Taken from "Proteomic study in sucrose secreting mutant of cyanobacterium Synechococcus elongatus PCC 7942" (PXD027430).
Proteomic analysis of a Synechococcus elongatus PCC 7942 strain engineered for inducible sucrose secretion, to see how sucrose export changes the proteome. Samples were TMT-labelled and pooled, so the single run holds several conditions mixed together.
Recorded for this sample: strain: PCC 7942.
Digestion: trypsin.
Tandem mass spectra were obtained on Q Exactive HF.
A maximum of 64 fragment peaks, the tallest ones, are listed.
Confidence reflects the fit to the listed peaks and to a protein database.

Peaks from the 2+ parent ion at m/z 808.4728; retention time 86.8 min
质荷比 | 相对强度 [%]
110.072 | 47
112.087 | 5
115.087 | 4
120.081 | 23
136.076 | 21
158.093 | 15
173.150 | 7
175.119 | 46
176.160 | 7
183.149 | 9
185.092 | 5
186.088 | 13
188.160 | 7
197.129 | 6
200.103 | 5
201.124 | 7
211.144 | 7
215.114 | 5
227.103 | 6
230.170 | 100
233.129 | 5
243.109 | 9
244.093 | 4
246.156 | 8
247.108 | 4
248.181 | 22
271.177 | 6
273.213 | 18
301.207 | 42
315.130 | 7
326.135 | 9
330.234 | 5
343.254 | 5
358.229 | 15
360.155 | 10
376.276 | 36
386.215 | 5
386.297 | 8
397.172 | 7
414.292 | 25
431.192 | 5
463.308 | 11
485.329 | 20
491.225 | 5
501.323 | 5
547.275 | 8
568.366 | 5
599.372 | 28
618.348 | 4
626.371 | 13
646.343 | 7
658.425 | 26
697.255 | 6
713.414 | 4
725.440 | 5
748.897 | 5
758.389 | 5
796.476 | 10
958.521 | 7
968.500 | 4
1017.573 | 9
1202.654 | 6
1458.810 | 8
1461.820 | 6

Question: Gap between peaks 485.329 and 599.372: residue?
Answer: A gap of 114.043 fits asparagine (N), residue mass 114.043.

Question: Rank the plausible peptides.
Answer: [TMT6plex]-AIANPFDAVSLLR 99%

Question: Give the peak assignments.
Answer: 112.087 is immonium R-NH3, 120.081 is immonium F, 158.093 is y1-NH3, 175.119 is y1, 230.170 is cleaved tag, 271.177 is y2-NH3, 273.213 is a1, 301.207 is b1, 360.155 is int PFD, 386.297 is a2, 414.292 is b2, 431.192 is int PFDA, 485.329 is b3, 599.372 is b4, 658.425 is y6, 958.521 is b7, 1017.573 is y9, 1202.654 is y11

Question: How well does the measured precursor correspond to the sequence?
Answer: Calculation gives m/z 808.4721, hence an error of +0.9 ppm.